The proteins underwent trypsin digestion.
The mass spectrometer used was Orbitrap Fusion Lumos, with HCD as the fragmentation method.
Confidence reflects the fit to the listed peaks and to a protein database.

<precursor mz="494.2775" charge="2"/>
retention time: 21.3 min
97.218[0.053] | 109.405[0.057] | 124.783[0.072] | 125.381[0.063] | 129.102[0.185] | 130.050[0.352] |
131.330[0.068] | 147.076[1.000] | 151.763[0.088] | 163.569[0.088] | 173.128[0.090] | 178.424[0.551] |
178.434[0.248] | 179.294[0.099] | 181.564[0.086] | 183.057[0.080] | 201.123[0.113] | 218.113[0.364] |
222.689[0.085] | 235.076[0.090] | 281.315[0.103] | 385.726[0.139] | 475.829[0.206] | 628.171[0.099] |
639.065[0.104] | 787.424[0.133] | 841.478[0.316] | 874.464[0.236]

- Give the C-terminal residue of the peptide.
  That is glutamine (Q).

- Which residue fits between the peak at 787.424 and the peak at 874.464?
  The gap equals 87.040 and corresponds to serine (S), which has a residue mass of 87.032.

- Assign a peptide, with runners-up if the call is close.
  * LSKELQAAQ (98%)

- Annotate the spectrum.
  y1 at 147.08 | y2 at 218.11 | y1-NH3 at 130.05 | b8 at 841.48 | y8 at 874.46 | b7++ at 385.73 | y7 at 787.42 | b2 at 201.12 | a2 at 173.13

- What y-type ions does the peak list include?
  y1, y2, y7 and y8.

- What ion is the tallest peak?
  The signal at m/z 147.076 corresponds to y1, namely the last residue (Q), charge 1+.

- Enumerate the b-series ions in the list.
  b2, b7 and b8.